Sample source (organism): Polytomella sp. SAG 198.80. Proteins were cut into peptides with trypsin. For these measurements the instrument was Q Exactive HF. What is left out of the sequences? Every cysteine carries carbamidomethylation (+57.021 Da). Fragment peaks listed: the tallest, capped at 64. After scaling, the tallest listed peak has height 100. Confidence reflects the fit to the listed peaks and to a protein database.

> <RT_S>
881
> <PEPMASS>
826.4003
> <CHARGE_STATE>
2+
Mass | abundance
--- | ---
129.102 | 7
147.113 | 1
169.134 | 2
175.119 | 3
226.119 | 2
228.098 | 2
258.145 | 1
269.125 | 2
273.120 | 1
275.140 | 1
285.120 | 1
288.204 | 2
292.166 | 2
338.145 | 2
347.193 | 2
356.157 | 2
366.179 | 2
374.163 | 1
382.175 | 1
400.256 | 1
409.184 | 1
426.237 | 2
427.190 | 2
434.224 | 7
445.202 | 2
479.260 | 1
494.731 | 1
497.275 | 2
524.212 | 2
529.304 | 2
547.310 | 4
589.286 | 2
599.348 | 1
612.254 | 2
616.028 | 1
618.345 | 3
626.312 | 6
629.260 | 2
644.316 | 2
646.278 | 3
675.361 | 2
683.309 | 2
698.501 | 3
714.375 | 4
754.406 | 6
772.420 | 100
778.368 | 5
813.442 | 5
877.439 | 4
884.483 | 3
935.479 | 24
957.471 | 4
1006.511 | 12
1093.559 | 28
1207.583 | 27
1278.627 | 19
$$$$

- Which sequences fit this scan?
  1. GASSAANSAYPGALSAEK, 0.99

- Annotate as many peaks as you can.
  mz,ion
129.102,y1-H2O
147.113,y1
226.119,internal-PGA
258.145,y2-H2O
273.120,internal-ANS
285.120,b4-H2O
347.193,y3
356.157,b5-H2O
374.163,b5
426.237,internal-PGALS
427.190,b6-H2O
434.224,y4
445.202,b6
529.304,y5-H2O
547.310,y5
618.345,y6
629.260,b8-NH3
646.278,b8
675.361,y7
754.406,y8-H2O
772.420,y8
935.479,y9
1006.511,y10
1093.559,y11
1207.583,y12
1278.627,y13